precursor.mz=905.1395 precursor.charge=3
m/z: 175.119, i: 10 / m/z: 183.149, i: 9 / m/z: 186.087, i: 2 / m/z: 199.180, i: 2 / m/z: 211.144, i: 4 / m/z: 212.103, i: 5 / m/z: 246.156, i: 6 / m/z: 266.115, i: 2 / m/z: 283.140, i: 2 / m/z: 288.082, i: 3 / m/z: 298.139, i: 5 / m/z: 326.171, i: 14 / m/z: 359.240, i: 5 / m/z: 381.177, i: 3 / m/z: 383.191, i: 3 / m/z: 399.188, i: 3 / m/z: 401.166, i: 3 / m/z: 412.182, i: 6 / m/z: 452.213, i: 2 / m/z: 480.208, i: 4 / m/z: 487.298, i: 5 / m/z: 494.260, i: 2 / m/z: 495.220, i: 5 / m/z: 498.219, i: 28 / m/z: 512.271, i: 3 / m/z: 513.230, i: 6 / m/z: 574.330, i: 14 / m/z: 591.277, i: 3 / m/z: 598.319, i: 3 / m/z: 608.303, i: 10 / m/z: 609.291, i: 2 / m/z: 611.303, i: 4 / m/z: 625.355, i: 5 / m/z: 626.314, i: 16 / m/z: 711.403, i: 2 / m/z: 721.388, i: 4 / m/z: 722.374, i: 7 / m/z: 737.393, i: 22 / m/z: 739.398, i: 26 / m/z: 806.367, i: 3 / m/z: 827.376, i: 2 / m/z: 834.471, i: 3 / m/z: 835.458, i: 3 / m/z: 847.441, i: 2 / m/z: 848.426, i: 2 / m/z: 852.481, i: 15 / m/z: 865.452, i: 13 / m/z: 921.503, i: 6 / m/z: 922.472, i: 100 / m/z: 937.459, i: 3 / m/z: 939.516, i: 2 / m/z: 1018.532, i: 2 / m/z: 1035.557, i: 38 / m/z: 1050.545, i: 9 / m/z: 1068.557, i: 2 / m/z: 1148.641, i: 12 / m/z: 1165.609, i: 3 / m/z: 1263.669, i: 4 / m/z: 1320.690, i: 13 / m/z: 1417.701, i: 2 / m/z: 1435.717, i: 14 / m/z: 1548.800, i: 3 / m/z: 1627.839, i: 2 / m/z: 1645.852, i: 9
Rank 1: NPAETLLLSEPLDGDLLGQYSQLAR
Certainty: 0.99
PTMs: none
Formula: C119H193N31O41
Calculated mass: 2712.3970 Da
Mass error: -0.1 ppm
Bond coverage: 23 of 24
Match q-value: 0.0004
Source protein: Deaminated glutathione amidase (Nit1, Q7TQ94)
Protein positions: 95-119
Taxon: Rattus norvegicus
Measured neutral mass: 2712.397 Da
Residues the ladder does not order: N1-P2
Identified fragments:
  175.119 y1
  183.149 int PL-CO
  186.087 int GQ
  211.144 int PL
  212.103 b2
  246.156 y2
  266.115 b3-NH3
  283.140 b3
  288.082 int DGD
  298.139 int PAE
  326.171 int PLD
  359.240 y3
  383.191 int PLDG
  399.188 int PAET
  401.166 int LDGD
  412.182 b4
  487.298 y4
  495.220 b5-H2O
  498.219 int PLDGD
  512.271 int PAETL
  513.230 b5
  574.330 y5
  598.319 a6
  608.303 b6-H2O
  609.291 b6-NH3
  611.303 int PLDGDL
  625.355 int PAETLL
  626.314 b6
  711.403 a7
  721.388 b7-H2O
  722.374 b7-NH3
  737.393 y6
  739.398 b7
  834.471 b8-H2O
  835.458 b8-NH3
  847.441 y7-H2O
  848.426 y7-NH3
  852.481 b8
  865.452 y7
  921.503 b9-H2O
  922.472 y8
  939.516 b9
  1018.532 y9-NH3
  1035.557 y9
  1050.545 b10-H2O
  1068.557 b10
  1148.641 y10
  1165.609 b11
  1263.669 y11
  1320.690 y12
  1417.701 y13-H2O
  1435.717 y13
  1548.800 y14
  1627.839 y15-H2O
  1645.852 y15

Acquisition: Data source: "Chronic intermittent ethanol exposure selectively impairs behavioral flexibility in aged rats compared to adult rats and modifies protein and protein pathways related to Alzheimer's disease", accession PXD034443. The sample was obtained from Rattus norvegicus. Conditions of this sample: material: hippocampus; time: young adult (8 weeks old at start); tmt mix: ethanol gavage and water gavage rats; fraction: 17. enzyme=trypsin. Instrument for these spectra: Q Exactive HF.